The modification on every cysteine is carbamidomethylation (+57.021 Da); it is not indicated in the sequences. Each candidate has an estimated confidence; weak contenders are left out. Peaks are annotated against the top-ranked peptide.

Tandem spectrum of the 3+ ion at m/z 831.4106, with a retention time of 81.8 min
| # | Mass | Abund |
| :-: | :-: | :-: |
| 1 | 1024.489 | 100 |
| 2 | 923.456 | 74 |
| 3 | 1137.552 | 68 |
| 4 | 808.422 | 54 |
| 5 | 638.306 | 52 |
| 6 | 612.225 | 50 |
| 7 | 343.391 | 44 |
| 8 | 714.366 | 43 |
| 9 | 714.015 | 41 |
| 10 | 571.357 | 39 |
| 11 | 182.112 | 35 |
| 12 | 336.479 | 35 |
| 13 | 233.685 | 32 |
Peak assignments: y5 = 638.306; y7 = 808.422; y8 = 923.456; y9 = 1024.489; b6 = 714.366
Top candidate: LTEEQIAEGQQQLTDAVEQFSK (tentative)
Observed mass: 2491.210 Da

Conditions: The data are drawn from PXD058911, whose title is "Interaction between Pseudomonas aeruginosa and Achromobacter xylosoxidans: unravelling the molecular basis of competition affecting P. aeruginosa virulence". Organisms in this study: Pseudomonas aeruginosa and Achromobacter xylosoxidans. Protease used: trypsin. Data were collected on Q Exactive HF.